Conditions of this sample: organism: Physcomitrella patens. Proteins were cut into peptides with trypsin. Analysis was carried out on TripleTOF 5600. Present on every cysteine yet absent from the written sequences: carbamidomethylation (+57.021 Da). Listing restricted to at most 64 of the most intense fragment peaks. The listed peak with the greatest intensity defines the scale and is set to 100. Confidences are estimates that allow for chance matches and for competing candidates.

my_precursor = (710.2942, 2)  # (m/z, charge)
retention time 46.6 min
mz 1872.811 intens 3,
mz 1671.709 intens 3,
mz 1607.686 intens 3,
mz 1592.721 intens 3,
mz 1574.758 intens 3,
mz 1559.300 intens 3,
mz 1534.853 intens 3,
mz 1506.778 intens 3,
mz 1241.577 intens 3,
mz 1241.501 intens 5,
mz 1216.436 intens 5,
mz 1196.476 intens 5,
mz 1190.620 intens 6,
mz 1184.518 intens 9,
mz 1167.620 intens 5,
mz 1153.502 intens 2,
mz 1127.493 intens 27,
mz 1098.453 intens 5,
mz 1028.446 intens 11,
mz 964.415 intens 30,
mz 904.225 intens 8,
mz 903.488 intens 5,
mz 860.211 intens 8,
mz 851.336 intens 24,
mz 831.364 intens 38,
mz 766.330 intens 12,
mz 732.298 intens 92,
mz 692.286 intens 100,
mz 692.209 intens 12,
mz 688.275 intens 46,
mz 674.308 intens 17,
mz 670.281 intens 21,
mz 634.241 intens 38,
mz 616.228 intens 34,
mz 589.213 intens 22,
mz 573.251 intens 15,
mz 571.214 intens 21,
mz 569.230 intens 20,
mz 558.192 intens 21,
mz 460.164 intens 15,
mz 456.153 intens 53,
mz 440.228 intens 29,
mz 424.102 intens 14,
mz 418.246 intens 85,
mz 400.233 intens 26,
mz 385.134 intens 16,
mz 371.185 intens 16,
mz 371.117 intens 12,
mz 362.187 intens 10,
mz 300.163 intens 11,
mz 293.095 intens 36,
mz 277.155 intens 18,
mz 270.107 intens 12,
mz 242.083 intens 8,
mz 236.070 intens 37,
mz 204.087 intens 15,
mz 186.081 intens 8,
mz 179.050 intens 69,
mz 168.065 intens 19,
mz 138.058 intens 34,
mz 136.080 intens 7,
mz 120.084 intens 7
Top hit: DGSEAEVYLYGGC
Certainty: 90%
Alternative assignments: none
Elemental formula: C60H86N14O24S; Monoisotopic mass: 1418.5660 Da; Matched intensity: 45%; Cleavages seen: 8 of 12; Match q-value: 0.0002; Order not shown by the fragments: D1-A5
Fragment matches:
  179.050 y1
  236.070 y2
  277.155 int YL
  293.095 y3
  371.117 b4-H2O
  456.153 y4
  460.164 b5
  569.230 y5
  589.213 b6
  670.281 b7-H2O
  688.275 b7
  732.298 y6
  831.364 y7
  851.336 b8
  964.415 b9
  1127.493 b10
  1184.518 b11